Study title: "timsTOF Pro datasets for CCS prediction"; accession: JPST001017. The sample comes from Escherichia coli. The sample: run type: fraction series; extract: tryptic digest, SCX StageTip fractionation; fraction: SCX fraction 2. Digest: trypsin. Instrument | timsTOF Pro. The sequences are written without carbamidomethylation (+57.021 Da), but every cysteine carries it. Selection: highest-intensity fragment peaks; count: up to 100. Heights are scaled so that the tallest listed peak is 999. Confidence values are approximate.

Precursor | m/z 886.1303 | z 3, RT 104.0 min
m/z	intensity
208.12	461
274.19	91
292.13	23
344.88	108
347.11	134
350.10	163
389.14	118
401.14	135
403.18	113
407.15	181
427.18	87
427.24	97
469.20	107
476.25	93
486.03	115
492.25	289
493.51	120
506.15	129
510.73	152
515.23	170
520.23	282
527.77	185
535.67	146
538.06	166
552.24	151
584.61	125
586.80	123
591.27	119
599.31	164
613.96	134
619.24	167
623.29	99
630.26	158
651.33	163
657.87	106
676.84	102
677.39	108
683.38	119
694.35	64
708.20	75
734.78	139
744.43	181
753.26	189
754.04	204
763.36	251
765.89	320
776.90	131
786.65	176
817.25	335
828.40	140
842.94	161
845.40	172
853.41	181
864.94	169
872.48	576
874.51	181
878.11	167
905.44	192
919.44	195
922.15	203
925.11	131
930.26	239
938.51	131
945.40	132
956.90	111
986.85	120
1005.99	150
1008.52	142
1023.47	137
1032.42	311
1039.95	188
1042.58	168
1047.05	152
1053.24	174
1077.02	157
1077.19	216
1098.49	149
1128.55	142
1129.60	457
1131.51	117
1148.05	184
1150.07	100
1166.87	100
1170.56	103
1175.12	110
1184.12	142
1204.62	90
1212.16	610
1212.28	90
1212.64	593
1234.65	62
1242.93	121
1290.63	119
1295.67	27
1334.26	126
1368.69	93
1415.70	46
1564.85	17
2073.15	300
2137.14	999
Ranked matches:
#1 SFGDIPLVHGM[Oxidation]PFISGIGIEALQNK	fairly confident, 90%
Modifications: oxidation on M11
Chemical formula: C121H190N30O35S
Calculated monoisotopic mass: 2655.3731 Da
Precursor error: -1.5 ppm
Share of listed intensity explained: 20%
Bond coverage: 7 of 24
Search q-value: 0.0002
Measured neutral mass: 2655.369 Da
Residues the ladder does not order: S1-G3, P6-M11, P12-I14, G16-I17, G18-K25
Peaks accounted for:
  872.48 y8
  1042.58 y10 +GI
  1129.60 y11 +S
  2137.14 y20
  292.13 b3 +SFG
  407.15 b4 +D
  520.23 b5 +I
  1170.56 b11
  2073.15 y20-CH4SO
  389.14 b4-H2O
  492.25 a5